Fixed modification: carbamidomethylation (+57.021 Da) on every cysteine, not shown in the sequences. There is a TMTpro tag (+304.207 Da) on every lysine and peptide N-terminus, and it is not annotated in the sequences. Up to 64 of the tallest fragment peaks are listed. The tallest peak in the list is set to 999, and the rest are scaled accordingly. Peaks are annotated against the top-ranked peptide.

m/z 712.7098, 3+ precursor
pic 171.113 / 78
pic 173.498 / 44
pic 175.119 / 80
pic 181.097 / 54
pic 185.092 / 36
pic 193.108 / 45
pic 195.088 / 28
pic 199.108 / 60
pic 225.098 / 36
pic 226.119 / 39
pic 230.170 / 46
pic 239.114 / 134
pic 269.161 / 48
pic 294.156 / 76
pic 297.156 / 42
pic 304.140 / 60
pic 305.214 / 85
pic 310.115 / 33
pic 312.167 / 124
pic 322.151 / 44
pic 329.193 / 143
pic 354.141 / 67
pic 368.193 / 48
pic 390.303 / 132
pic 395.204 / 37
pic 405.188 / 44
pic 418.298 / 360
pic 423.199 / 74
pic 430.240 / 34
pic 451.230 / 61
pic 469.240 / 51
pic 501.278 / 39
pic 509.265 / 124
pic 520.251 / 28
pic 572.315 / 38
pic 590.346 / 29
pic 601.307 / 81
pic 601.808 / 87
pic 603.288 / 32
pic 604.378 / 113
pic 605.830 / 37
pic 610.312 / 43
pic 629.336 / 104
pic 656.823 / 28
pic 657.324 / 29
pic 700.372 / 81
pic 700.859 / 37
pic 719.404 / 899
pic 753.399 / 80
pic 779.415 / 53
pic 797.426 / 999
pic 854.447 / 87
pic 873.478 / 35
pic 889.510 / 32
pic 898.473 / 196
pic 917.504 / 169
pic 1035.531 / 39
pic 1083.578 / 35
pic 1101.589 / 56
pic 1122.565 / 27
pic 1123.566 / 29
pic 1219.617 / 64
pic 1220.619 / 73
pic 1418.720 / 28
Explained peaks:
175.119 y1 +R
329.193 y3 +PG
430.240 y4 +T
501.278 y5 +A
572.315 y6 +A
629.336 y7 +G
700.372 y8 +A
797.426 y9 +P
898.473 y10 +T
1035.531 y11 +H
1122.565 y12 +S
1219.617 y13 +P
610.312 y13(2+)
418.298 b1 +I
604.378 b2 +W
719.404 b3 +D
917.504 b5 +PT
1101.589 b7 +PS
312.167 y3-NH3
779.415 y9-H2O
509.265 y11-H2O(2+)
601.307 y13-H2O(2+)
1083.578 b7-H2O
390.303 a1
889.510 a5
171.113 internal-PT-CO
181.097 internal-PT-H2O
185.092 internal-PS
199.108 internal-PT
225.098 internal-SH
226.119 internal-PAG
239.114 internal-HT
297.156 internal-PAGA
304.140 internal-PSH-H2O
322.151 internal-PSH
368.193 internal-PAGAA
423.199 internal-TPSH
469.240 internal-PAGAAT
520.251 internal-PTPSH
305.214 intact tag
601.808 y13-H2O(2+)+i
1123.566 y12+i
1220.619 y13+i
Leading candidate: IWDPTPSHTPAGAATPGR - near certain, 99%
PTMs: only the fixed ones
Elemental formula: C89[13C]7H147N25[15N]2O28
Monoisotopic mass: 2135.1084 Da
Precursor error: -0.4 ppm
Matched intensity: 84%
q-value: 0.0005
Stretches of unproven order: P4-T5, P16-G17

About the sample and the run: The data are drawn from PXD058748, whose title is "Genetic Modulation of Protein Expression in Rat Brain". In terms of species, the sample is from Rattus norvegicus. Sample conditions: material: whole brain. Peptides were produced with trypsin as the protease. Precursors were fragmented using HCD; instrument: Orbitrap Fusion.